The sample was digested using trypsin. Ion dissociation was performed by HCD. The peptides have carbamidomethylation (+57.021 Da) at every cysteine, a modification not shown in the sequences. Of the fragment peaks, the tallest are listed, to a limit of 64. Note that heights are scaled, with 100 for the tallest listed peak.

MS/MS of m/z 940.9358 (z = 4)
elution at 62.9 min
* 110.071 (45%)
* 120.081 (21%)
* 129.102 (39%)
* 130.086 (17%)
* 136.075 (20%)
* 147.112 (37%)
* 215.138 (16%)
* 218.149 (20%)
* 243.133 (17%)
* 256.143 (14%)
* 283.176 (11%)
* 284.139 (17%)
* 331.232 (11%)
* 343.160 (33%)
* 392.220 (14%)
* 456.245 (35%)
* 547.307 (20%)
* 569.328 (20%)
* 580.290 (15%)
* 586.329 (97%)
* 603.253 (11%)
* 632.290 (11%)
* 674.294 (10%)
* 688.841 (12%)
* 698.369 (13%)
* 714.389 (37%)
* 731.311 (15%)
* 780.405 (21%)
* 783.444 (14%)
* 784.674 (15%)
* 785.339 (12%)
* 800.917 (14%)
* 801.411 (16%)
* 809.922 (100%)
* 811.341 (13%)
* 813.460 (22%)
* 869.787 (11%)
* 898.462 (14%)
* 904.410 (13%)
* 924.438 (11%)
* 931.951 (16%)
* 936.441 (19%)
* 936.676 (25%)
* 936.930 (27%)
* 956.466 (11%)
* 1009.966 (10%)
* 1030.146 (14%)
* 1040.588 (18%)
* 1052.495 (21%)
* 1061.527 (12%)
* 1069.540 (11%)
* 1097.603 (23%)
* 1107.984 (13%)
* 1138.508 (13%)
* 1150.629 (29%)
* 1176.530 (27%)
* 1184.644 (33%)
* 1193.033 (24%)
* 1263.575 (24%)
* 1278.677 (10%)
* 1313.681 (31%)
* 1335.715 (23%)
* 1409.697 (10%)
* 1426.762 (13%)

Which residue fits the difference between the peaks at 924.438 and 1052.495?
The spacing of 128.057 matches glutamine (Q), whose residue mass is 128.059.

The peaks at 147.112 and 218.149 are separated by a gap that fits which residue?
The gap equals 71.037 and corresponds to alanine (A), which has a residue mass of 71.037.

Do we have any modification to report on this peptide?
No, nothing to report.

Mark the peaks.
immonium H	110.071
immonium F	120.081
y1-H2O	129.102
y1-NH3	130.086
immonium Y	136.075
y1	147.112
a2	215.138
y2	218.149
b2	243.133
y3	331.232
y7^2	392.220
y5	547.307
y11^2	632.290
b5	674.294
y12^2	688.841
y21^3	784.674
y8	898.462
b7	924.438
precursor-NH3^4	936.676
precursor-NH3^4 13C	936.930
b8	1052.495
y9	1061.527
y20^2	1107.984
b20^2	1193.033
y11	1263.575
b11	1409.697

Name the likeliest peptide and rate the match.
1) EIMYHHLQPFLHGEESSFSDLSDYDHVSELAK (confidence 0.99)

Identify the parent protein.
Fibrous sheath-interacting protein 2 (FSIP2, Q5CZC0), residues 5230 to 5261.

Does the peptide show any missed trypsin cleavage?
None present.

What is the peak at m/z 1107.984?
m/z 1107.984: y20^2, the last 20 residues (GEESSFSDLSDYDHVSELAK), charge 2+.